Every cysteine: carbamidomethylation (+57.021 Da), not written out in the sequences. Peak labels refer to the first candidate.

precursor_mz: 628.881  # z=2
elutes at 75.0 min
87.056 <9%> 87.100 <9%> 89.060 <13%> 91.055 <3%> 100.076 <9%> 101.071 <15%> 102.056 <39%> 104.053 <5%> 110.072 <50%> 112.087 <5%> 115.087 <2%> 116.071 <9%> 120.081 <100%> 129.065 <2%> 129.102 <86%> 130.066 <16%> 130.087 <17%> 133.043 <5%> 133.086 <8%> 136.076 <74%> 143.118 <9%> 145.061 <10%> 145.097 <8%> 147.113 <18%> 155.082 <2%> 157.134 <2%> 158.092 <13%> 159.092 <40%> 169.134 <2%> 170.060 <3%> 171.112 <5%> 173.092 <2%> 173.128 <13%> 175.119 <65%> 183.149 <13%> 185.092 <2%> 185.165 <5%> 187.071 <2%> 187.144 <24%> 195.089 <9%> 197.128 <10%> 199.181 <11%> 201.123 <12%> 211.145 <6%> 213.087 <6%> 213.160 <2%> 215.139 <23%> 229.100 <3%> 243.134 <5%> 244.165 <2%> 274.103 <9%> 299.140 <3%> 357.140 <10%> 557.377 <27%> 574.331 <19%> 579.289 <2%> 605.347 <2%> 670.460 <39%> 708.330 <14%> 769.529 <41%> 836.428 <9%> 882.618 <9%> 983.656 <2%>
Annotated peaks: [(102.06, "E immonium"), (112.09, "R-NH3 immonium"), (145.06, "b2"), (158.09, "y1-NH3"), (175.12, "y1"), (274.10, "b3"), (357.14, "b4-H2O"), (557.38, "y5"), (670.46, "y6"), (769.53, "y7"), (882.62, "y8"), (983.66, "y9")]
Suggested sequence: SGETLVIGLVLR
Confidence in the match: high
PTMs: none
Monoisotopic mass: 1255.7500 Da
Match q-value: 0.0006

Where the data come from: The sample was sourced from Arabidopsis thaliana. The sample: strain: Col-0; material: roots; treatment: naphthyl acetic acid; dose: 5 µM; time: 3 days after treatment (17 days growth); medium: 0.3x Murashige and Skoog, 1% sucrose, liquid; extract: anti-GFP co-immunoprecipitation of crosslinked microsomes. The digestion used trypsin. Measured on Q Exactive.